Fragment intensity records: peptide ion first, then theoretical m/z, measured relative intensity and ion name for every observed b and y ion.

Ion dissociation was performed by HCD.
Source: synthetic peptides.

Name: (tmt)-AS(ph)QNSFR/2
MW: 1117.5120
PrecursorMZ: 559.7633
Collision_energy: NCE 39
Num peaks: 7
175.119 100 y1
301.207 23 b1
322.187 16 y2
409.219 12 y3
523.262 10 y4
651.321 20 y5
710.307 6 b4

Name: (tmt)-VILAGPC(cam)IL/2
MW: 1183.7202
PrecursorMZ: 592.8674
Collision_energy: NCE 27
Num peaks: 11
132.102 2 y1
245.186 30 y2
329.239 4 b1
442.323 6 b2
502.269 9 y4
555.407 35 b3
559.291 6 y5
626.444 69 b4
683.465 100 b5
940.549 71 b7
1053.633 4 b8

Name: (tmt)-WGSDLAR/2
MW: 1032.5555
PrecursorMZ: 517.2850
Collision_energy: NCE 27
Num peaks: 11
175.119 42 y1
246.156 2 y2
359.240 100 y3
416.250 9 b1
473.271 1 b2
474.267 1 y4
561.299 2 y5
618.321 11 y6
675.330 72 b4
788.414 15 b5
859.451 18 b6

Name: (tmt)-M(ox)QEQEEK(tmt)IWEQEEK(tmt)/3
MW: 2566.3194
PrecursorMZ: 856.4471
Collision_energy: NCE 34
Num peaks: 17
376.276 100 y1
377.206 26 b1
505.318 65 y2
634.361 47 y3
689.358 63 b7²⁺
745.900 48 b8²⁺
762.419 82 y4
774.445 58 y8²⁺
838.967 73 y9²⁺
891.462 69 y5
903.488 26 y10²⁺
967.517 29 y11²⁺
1020.451 6 b6
1032.038 27 y12²⁺
1077.541 71 y6
1096.068 32 y13²⁺
1190.625 26 y7

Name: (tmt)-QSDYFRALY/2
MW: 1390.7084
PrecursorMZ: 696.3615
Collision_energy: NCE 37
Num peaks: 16
182.081 9 y1
295.165 5 y2
358.229 21 b1
445.261 10 b2
513.764 30 b6²⁺
522.303 5 y4
549.282 8 b7²⁺
560.288 100 b3
605.825 6 b8²⁺
669.372 19 y5
723.351 62 b4
832.435 58 y6
870.419 21 b5
947.462 6 y7
1026.521 3 b6
1034.494 18 y8

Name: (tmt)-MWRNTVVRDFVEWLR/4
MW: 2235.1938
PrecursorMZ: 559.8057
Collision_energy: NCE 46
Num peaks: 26
175.119 100 y1
288.203 11 y2
352.199 11 b3²⁺
361.211 26 b1
409.221 6 b4²⁺
424.911 3 b8³⁺
459.745 16 b5²⁺
463.254 17 b9³⁺
474.282 24 y3
509.279 11 b6²⁺
512.277 3 b10³⁺
547.290 9 b2
558.813 10 b7²⁺
588.314 13 b12³⁺
603.325 30 y4
610.333 6 y9²⁺
659.867 7 y10²⁺
694.377 7 b9²⁺
702.393 10 y5
703.391 7 b3
710.391 6 y11²⁺
767.412 4 y12²⁺
767.911 4 b10²⁺
849.462 13 y6
881.967 3 b12²⁺
964.489 4 y7

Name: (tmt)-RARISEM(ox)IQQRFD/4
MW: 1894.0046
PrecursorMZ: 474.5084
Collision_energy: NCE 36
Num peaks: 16
134.045 5 y1
281.113 8 y2
307.208 3 b3²⁺
314.861 94 b6³⁺
363.873 100 b7³⁺
401.567 10 b8³⁺
437.214 18 y3
444.254 12 b9³⁺
471.788 89 b6²⁺
538.974 7 b11³⁺
545.305 75 b7²⁺
565.273 83 y4
601.847 9 b8²⁺
665.877 5 b9²⁺
693.331 71 y5
806.416 11 y6

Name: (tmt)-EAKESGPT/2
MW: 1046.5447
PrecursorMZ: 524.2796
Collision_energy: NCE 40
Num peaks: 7
120.066 6 y1
217.118 100 y2
274.140 6 y3
558.345 14 b3
687.387 11 b4
774.419 9 b5
831.441 10 b6

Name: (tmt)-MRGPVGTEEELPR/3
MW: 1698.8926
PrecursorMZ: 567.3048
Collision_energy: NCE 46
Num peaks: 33
175.119 100 y1
193.132 2 y3²⁺
257.653 8 y4²⁺
259.160 29 b2²⁺
272.172 78 y2
287.670 8 b3²⁺
336.197 6 b4²⁺
361.211 31 b1
385.256 55 y3
385.731 8 b5²⁺
414.242 8 b6²⁺
464.765 18 b7²⁺
514.298 43 y4
517.312 10 b2
529.287 92 b8²⁺
574.333 4 b3
593.808 71 b9²⁺
643.341 43 y5
658.329 22 b10²⁺
670.352 2 y12²⁺
671.386 4 b4
770.454 2 b5
772.384 33 y6
827.476 6 b6
873.431 14 y7
928.524 4 b7
930.453 51 y8
1029.521 20 y9
1057.566 12 b8
1126.574 10 y10
1183.595 14 y11
1186.609 10 b9
1315.651 4 b10

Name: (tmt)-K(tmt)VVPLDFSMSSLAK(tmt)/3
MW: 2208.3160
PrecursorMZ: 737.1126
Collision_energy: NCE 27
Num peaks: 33
280.702 1 y3²⁺
294.218 3 b1²⁺
343.752 8 b2²⁺
376.276 39 y1
393.286 79 b3²⁺
433.254 2 y6²⁺
441.812 3 b4²⁺
447.313 94 y2
498.355 15 b5²⁺
550.305 2 y8²⁺
555.868 100 b6²⁺
560.397 32 y3
587.428 2 b1
629.402 41 b7²⁺
647.429 39 y4
672.918 80 b8²⁺
686.497 4 b2
712.886 12 y11²⁺
734.461 61 y5
738.438 49 b9²⁺
781.954 51 b10²⁺
785.565 16 b3
825.470 25 b11²⁺
865.501 14 y6
882.013 20 b12²⁺
917.531 15 b13²⁺
952.534 10 y7
995.702 2 b5
1099.602 11 y8
1214.629 2 y9
1257.797 2 b7
1344.829 2 b8
1424.766 7 y11

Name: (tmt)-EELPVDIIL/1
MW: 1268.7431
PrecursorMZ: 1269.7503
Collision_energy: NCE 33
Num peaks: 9
359.213 15 b1
488.255 75 b2
601.339 85 b3
669.418 5 y6
698.392 12 b4
797.461 16 b5
912.488 100 b6
1025.572 32 b7
1138.656 18 b8

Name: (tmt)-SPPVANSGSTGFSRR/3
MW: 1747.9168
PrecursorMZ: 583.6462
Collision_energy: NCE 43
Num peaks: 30
175.119 71 y1
209.630 2 y3²⁺
283.164 2 y4²⁺
311.675 6 y5²⁺
317.202 100 b1
331.220 2 y2
362.198 7 y6²⁺
405.714 4 y7²⁺
414.255 31 b2
418.252 3 y3
434.225 8 y8²⁺
477.741 8 y9²⁺
511.308 3 b3
534.763 11 y10²⁺
570.281 9 y11²⁺
610.376 77 b4
619.815 4 y12²⁺
622.342 6 y5
668.342 28 y13²⁺
681.413 41 b5
716.868 42 y14²⁺
723.390 5 y6
787.910 6 b14²⁺
795.456 8 b6
810.422 3 y7
867.443 6 y8
954.475 4 y9
1068.518 3 y10
1139.555 2 y11
1335.676 2 y13

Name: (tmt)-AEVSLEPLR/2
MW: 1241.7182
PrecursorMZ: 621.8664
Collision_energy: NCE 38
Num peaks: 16
175.119 94 y1
288.203 2 y2
301.207 24 b1
385.256 100 y3
430.250 39 b2
514.298 4 y4
529.318 18 b3
616.350 33 b4
627.382 2 y5
714.414 6 y6
729.434 20 b5
813.483 10 y7
858.477 41 b6
942.525 8 y8
955.530 4 b7
1068.614 4 b8